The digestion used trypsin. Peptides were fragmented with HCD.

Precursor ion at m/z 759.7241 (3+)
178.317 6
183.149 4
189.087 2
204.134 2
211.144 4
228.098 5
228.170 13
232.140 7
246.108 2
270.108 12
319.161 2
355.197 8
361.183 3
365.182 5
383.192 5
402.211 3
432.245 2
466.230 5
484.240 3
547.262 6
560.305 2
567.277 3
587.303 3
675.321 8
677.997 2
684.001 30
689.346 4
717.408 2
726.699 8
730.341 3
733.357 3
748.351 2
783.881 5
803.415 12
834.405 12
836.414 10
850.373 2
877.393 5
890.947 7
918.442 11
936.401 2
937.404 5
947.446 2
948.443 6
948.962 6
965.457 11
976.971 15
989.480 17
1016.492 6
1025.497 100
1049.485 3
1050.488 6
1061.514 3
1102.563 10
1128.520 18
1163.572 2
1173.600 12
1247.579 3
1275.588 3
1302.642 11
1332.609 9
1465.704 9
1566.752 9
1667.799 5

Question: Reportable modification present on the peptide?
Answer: No, none.

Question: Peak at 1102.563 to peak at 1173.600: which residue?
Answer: Taking the difference yields 71.037, in agreement with alanine (A), residue mass 71.037.

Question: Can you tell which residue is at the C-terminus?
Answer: Arginine [R].

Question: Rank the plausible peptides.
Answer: VKPGDLTTYEALADKQWEGR - 0.99

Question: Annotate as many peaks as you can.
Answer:
232.140  y2
361.183  y3
547.262  y4
675.321  y5
803.415  y6
402.211  y6^2
918.442  y7
989.480  y8
1102.563  y9
1173.600  y10
587.303  y10^2
1302.642  y11
1465.704  y12
733.357  y12^2
1566.752  y13
783.881  y13^2
1667.799  y14
834.405  y14^2
890.947  y15^2
976.971  y17^2
1025.497  y18^2
684.001  y18^3
726.699  y19^3
228.170  b2
1016.492  y18-H2O^2
211.144  b2-NH3
270.108  internal PGD
383.192  internal PGDL
484.240  internal PGDLT